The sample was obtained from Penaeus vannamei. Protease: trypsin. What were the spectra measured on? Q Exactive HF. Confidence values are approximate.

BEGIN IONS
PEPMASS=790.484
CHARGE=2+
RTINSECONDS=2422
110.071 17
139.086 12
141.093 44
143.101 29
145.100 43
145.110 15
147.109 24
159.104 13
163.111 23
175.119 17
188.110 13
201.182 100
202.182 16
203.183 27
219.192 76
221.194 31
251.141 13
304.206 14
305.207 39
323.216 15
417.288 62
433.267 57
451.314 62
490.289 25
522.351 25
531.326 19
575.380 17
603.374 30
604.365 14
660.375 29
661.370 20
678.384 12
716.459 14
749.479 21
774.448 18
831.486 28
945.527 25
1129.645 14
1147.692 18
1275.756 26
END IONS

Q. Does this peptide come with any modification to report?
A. Yes: an iTRAQ 8-plex tag on the N-terminus and an iTRAQ 8-plex tag on K9.

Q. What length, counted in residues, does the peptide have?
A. The peptide has 9 residues.

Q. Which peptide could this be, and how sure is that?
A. [iTRAQ8plex]-QGLLDNIAK[iTRAQ8plex] 0.99

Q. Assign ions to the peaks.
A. {"y1+": 451.314, "y2+": 522.351, "y4+": 749.479, "y8+": 1147.692, "b1+": 433.267, "b2+": 490.289, "b3+": 603.374, "b4+": 716.459, "b5+": 831.486, "b6+": 945.527, "b8+": 1129.645, "a3+": 575.380}

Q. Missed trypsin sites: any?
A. Zero.

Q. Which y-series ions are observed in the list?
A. y1, y2, y4 and y8.

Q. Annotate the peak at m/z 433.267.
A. Ion: b1+. m/z: 433.267. Corresponds to the first residue (Q), charge 1+.